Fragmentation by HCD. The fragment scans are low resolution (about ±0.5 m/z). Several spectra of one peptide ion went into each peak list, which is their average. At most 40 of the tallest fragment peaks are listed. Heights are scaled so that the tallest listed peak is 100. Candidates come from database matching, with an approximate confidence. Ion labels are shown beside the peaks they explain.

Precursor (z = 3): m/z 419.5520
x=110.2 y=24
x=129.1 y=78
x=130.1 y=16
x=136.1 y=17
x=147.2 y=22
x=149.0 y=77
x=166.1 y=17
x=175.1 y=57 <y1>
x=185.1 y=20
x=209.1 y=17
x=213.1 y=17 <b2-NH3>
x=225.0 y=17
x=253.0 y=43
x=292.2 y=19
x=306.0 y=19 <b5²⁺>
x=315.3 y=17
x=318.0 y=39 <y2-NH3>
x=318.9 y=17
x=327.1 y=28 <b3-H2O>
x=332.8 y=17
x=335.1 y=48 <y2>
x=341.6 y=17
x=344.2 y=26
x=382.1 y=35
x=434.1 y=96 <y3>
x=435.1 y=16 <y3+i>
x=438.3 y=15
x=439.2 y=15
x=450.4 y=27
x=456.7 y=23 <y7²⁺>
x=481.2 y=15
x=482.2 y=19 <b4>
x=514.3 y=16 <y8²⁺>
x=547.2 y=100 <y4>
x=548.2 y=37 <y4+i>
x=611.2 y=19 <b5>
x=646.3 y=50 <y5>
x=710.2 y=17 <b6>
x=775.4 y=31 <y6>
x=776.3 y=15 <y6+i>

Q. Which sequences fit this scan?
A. TKDHEVLVC(cam)R - 99%

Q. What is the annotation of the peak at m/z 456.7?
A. m/z 456.7 is labelled y7²⁺, which refers to the last 7 residues (HEVLVCR), charge 2+.

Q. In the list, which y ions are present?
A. y1, y2, y3, y4, y5, y6, y7 and y8.

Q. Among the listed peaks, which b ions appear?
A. b4, b5 and b6.

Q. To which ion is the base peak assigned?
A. That's y4 at m/z 547.2, in other words the last 4 residues (LVCR), charge 1+.